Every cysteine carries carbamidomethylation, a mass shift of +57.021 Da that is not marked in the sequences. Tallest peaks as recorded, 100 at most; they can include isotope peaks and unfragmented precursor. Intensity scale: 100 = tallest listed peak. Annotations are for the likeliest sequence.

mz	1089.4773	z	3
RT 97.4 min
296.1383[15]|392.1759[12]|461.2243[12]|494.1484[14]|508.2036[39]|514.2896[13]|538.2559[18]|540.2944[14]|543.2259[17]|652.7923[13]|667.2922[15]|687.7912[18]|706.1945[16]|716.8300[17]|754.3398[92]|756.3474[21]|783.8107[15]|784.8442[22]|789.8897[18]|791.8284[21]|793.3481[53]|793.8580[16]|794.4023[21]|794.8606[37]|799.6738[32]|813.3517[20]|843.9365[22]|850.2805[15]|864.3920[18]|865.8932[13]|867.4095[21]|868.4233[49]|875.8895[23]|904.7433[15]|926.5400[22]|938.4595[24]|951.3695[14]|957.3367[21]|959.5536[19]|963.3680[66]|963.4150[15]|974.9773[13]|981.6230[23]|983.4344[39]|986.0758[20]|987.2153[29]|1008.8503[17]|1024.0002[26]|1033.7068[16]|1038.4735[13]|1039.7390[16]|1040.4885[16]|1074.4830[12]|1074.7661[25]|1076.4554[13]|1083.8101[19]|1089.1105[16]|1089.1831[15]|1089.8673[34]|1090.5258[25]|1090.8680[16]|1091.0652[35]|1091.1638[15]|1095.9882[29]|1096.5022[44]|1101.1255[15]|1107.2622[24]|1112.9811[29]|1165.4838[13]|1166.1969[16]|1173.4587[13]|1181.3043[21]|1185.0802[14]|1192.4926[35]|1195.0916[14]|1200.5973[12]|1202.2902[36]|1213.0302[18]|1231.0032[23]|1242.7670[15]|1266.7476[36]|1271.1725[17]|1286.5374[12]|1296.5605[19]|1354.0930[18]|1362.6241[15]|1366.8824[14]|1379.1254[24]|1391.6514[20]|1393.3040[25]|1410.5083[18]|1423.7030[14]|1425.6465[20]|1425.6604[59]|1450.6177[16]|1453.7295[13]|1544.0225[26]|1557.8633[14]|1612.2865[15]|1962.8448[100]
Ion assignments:
461.2243 → y8-17(2+)
538.2559 → y4
667.2922 → y5
754.3398 → y6
784.8442 → y13-17(2+)
793.3481 → y13(2+)
850.2805 → b7
867.4095 → y7
938.4595 → y8
963.3680 → b8
1038.4735 → y17(2+)
1076.4554 → b9
1083.8101 → precursor-17(3+)
1095.9882 → y18(2+)
1173.4587 → b10-18
1286.5374 → b11-18
1379.1254 → y23-17(2+)
1425.6604 → y12
1450.6177 → b12-17
1962.8448 → y16
What it could be:
  DDFDQDNILDIYDVCPENFAISETDFR 0.90
PTMs: only the fixed ones | Molecular formula: C142H204N34O53S | Calculated mass: 3265.4034 Da | Precursor mass error: +2.1 ppm | Intensity explained: 28% | Bond coverage: 12 of 26 | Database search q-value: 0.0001 | Stretches of unproven order: D1-N7, Y12-V14, P16-F19, T24-R27

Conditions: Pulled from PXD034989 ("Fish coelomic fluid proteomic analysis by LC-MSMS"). Protease: trypsin. Instrument = timsTOF Pro.